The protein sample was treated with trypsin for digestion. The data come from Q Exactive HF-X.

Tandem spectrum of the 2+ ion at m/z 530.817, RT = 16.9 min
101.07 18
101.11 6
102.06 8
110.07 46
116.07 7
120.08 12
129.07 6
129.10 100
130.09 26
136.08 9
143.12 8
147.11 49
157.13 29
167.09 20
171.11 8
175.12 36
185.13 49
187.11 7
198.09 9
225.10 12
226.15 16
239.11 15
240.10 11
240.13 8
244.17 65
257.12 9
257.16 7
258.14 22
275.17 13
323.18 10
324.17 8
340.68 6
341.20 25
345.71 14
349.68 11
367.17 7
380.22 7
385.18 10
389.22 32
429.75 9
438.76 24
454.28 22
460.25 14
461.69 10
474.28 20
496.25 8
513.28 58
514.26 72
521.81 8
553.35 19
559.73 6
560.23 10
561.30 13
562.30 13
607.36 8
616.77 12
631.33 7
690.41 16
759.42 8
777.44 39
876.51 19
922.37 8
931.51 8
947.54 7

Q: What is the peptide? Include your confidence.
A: LAVSHVIH[+57.0215]K - strong

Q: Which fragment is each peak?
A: imm(K) = 101.11 | imm(H) = 110.07 | y_1-H2O = 129.10 | y_1-NH3 = 130.09 | internal AV-CO = 143.12 | y_1 = 147.11 | a_2 = 157.13 | internal AV = 171.11 | b_2 = 185.13 | internal VS = 187.11 | internal SH = 225.10 | internal AVS-H2O = 240.13 | internal AVS = 258.14 | y_2-H2O = 323.18 | y_2-NH3 = 324.17 | y_2 = 341.20 | y_5^2 = 345.71 | y_6-H2O^2 = 380.22 | y_6^2 = 389.22 | y_7-H2O^2 = 429.75 | y_7^2 = 438.76 | y_3 = 454.28 | y_8^2 = 474.28 | prec-H2O^2 = 521.81 | y_4 = 553.35 | b_6 = 607.36 | y_5 = 690.41 | y_6-H2O = 759.42 | y_6 = 777.44 | y_7 = 876.51 | y_8 = 947.54